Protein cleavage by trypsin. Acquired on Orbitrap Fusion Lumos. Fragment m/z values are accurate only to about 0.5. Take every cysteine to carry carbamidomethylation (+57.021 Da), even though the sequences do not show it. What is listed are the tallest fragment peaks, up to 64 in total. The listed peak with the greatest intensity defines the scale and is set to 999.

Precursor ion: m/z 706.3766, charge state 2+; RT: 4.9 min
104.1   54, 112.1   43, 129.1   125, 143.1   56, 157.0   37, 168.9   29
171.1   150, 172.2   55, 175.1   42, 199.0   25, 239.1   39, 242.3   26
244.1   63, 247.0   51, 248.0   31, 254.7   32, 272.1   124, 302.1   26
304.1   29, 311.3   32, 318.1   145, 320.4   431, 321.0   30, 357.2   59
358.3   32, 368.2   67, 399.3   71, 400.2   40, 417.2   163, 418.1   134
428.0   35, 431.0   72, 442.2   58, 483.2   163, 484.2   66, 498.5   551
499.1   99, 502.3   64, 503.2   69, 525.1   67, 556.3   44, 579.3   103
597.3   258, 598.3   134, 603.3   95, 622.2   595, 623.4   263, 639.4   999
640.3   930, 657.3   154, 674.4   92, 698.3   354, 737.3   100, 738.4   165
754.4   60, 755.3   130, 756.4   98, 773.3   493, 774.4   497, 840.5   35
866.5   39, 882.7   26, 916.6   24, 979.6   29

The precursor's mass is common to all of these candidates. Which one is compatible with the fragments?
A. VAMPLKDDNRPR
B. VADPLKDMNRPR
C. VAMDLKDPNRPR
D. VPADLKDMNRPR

It's C: VAMDLKDPNRPR. Series b and y, matched ions: 11 for A, 6 for B, 14 for C and 5 for D.

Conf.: almost certain
Assigned peaks: 175.1: y(1), 272.1: y(2), 639.4: y(5), 754.4: y(6), 498.5: y(8) 2+, 657.3: y(11) 2+, 171.1: b(2), 302.1: b(3), 417.2: b(4), 773.3: b(7), 157.0: y(1)-H2O, 737.3: y(6)-NH3, 399.3: b(4)-H2O, 755.3: b(7)-H2O, 143.1: a(2), 502.3: a(5), 698.3: precursor-NH3 2+, 104.1: imm. M